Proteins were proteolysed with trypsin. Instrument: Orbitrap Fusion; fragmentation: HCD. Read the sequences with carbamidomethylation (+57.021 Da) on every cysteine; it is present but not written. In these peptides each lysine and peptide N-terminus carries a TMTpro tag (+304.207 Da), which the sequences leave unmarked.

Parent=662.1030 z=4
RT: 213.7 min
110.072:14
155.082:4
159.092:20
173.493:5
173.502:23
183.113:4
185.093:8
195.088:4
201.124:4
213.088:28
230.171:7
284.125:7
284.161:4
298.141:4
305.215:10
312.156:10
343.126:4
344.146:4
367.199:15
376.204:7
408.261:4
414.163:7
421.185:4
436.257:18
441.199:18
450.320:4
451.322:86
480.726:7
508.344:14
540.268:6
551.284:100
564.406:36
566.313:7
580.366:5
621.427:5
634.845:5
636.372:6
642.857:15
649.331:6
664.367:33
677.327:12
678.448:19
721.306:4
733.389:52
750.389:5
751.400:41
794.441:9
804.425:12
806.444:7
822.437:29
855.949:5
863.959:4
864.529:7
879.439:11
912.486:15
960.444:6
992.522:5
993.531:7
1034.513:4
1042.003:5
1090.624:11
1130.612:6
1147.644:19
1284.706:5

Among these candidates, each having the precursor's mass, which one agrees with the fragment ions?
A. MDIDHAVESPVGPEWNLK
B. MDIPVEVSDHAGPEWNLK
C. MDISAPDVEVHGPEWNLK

Answer: C, MDISAPDVEVHGPEWNLK. The matched b and y ions number 9 for A, 9 for B and 17 for C.

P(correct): 0.99
Matched peaks: 110.072 H immonium, 155.082 int. GP, 159.092 W immonium, 183.113 int. IS-H2O, 185.093 int. PD-CO, 195.088 int. HG, 201.124 int. IS, 213.088 int. PD, 284.125 int. APD, 305.215 cleaved tag, 312.156 int. PDV, 344.146 int. DVE, 408.261 a1, 421.185 int. HGPE, 436.257 b1, 441.199 int. PDVE, 451.322 y1, 540.268 int. PDVEV, 551.284 b2, 564.406 y2, 636.372 a3, 642.857 y8²⁺, 664.367 b3, 677.327 int. PDVEVH, 678.448 y3, 733.389 b4-H2O, 751.400 b4, 794.441 a5, 804.425 b5-H2O, 806.444 y11²⁺, 822.437 b5, 863.959 y12²⁺, 864.529 y4, 912.486 y13²⁺, 1034.513 b7, 1090.624 y6, 1130.612 y7-NH3, 1147.644 y7, 1284.706 y8